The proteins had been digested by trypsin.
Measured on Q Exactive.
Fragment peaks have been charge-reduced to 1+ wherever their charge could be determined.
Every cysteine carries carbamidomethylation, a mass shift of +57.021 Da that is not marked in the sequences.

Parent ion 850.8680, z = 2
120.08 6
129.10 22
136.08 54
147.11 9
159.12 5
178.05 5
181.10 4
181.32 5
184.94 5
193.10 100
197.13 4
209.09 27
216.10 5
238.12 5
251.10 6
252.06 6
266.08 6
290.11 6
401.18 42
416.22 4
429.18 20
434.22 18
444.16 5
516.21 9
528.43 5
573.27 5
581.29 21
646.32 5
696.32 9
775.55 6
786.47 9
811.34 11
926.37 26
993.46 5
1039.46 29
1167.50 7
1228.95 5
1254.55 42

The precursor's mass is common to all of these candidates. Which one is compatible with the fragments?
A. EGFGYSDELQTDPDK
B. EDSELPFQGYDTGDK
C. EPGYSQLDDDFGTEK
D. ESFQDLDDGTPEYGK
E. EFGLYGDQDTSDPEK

C, peptide EPGYSQLDDDFGTEK.

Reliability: 99%
Ion assignments: 147.11 = y(1) +K; 434.22 = y(4) +GTE; 581.29 = y(5) +F; 696.32 = y(6) +D; 811.34 = y(7) +D; 926.37 = y(8) +D; 1039.46 = y(9) +L; 1167.50 = y(10) +Q; 1254.55 = y(11) +S; 129.10 = y(1)-18; 416.22 = y(4)-18; 209.09 = b(2)-18; 429.18 = b(4)-18; 516.21 = b(5)-18; 216.10 = int(SQ); 251.10 = int(YS); 646.32 = int(PGYSQL); 120.08 = imm F; 136.08 = imm Y